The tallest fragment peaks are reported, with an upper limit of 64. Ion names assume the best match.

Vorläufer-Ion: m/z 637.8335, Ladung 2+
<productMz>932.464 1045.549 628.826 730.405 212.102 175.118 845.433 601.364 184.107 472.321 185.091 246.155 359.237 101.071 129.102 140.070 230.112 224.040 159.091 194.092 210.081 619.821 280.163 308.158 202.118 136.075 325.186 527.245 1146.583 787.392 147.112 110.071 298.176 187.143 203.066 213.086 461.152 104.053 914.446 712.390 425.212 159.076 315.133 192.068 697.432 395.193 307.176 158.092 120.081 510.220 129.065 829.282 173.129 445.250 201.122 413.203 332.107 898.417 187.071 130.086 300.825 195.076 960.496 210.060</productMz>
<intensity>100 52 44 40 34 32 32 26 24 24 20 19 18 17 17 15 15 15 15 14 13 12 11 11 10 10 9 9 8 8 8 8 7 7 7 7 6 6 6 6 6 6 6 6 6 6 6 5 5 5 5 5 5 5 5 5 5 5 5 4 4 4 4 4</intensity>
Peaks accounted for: 932.464 [y8] | 1045.549 [y9] | 628.826 [precursor-H2O(2+)] | 730.405 [y6] | 212.102 [b2-H2O] | 175.118 [y1] | 845.433 [y7] | 601.364 [y5] | 472.321 [y4] | 246.155 [y2] | 359.237 [y3] | 101.071 [a1] | 230.112 [b2] | 202.118 [a2] | 325.186 [b3-H2O] | 527.245 [b5-H2O] | 203.066 [SD internal] | 213.086 [b2-NH3] | 461.152 [SDEE internal] | 914.446 [y8-H2O] | 712.390 [y6-H2O] | 158.092 [y1-NH3] | 173.129 [IS-CO internal] | 201.122 [IS internal] | 413.203 [b4-NH3] | 332.107 [SDE internal] | 898.417 [b8-H2O]
Candidate peptides:
- QTISDEEIIAR - 0.99
Mods: none
Molecular formula: C53H91N15O21
Calculated mass: 1273.6514 Da
Precursor mass error: +0.8 ppm
Cleavages seen: 9 of 10
Order taken from the database: Q1-T2

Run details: The enzyme used for digestion was trypsin. Note that the instrument was Q Exactive HF.